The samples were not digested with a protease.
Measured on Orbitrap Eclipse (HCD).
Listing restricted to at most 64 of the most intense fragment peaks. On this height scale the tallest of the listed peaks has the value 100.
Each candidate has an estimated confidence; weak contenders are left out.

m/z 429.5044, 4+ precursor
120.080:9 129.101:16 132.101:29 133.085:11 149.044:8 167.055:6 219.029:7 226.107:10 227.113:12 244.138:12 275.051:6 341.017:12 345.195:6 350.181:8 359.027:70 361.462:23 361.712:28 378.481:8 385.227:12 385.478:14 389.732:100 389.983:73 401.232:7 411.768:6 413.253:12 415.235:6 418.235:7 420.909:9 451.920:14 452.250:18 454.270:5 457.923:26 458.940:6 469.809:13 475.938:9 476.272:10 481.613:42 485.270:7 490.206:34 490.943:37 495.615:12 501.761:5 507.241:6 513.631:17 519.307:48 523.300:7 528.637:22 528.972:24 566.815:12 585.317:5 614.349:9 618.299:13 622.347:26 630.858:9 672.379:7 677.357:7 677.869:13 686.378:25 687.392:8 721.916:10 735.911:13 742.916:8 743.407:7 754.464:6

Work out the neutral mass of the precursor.
M = (m/z − 1.00728) × 4 = 1713.988 Da.

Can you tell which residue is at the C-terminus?
L/I, that is, leucine or isoleucine.

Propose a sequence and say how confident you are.
SRMDKVERLKQVLL (confidence 0.99)

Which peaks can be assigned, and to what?
y1 = 132.101, b2-NH3 = 227.113, b2 = 244.138, b6-H2O++ = 350.181, b10+++ = 415.235, b11+++ = 457.923, b4 = 490.206, b12+++ = 490.943, b8++ = 501.761, b13+++ = 528.637, b13+++ M+1 = 528.972, b5 = 618.299, b10++ = 622.347, b11-NH3++ = 677.869, b11++ = 686.378, b12++ = 735.911

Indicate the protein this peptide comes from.
Lactotransferrin (LTF, P02788), residues 620 to 633.

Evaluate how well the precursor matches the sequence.
Theory gives m/z 429.5054; the error is then -2.2 ppm.

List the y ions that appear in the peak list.
y1.